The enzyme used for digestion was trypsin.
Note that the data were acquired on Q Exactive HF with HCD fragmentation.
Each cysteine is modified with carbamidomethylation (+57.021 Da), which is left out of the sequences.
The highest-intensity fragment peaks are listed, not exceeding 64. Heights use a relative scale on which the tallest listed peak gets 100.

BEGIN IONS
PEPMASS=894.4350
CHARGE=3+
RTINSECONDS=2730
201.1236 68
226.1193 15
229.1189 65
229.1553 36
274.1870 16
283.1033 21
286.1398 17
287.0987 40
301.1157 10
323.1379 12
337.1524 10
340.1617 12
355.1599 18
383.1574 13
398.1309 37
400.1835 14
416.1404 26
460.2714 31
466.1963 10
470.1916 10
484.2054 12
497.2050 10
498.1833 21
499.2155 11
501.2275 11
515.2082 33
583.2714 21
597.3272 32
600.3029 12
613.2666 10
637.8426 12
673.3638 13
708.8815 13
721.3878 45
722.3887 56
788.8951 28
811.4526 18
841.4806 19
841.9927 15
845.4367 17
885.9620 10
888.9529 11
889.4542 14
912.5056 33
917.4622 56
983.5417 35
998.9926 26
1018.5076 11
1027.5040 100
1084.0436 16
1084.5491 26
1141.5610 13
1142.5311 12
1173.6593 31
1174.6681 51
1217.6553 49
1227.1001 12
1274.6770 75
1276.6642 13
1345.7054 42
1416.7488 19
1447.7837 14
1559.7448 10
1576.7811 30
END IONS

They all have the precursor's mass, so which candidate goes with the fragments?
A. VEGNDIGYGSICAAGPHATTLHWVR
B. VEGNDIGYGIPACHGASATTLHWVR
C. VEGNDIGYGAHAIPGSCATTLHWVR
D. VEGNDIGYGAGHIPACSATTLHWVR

Chosen: A (VEGNDIGYGSICAAGPHATTLHWVR). Matched b and y ions by option: 27 for A, 17 for B, 17 for C and 17 for D.

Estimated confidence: 0.99
Fragment matches: {"201.1236": "a2", "226.1193": "int AGP", "229.1189": "b2", "274.1870": "y2", "283.1033": "int EGN-H2O", "286.1398": "b3", "287.0987": "int GND", "301.1157": "int EGN", "383.1574": "b4-NH3", "400.1835": "b4", "416.1404": "int EGND", "460.2714": "y3", "497.2050": "b5-H2O", "498.1833": "b5-NH3", "515.2082": "b5", "597.3272": "y4", "637.8426": "y11^2+", "673.3638": "y12^2+", "708.8815": "y13^2+", "788.8951": "y14^2+", "811.4526": "y6", "845.4367": "y15^2+", "888.9529": "y16^2+", "889.4542": "y16^2+ iso1", "912.5056": "y7", "917.4622": "y17^2+", "983.5417": "y8", "998.9926": "y18^2+", "1018.5076": "y19-H2O^2+", "1027.5040": "y19^2+", "1084.0436": "y20^2+", "1084.5491": "y20^2+ iso1", "1141.5610": "y21^2+", "1217.6553": "y10", "1227.1001": "y23^2+", "1274.6770": "y11", "1345.7054": "y12", "1416.7488": "y13", "1559.7448": "y14-NH3", "1576.7811": "y14"}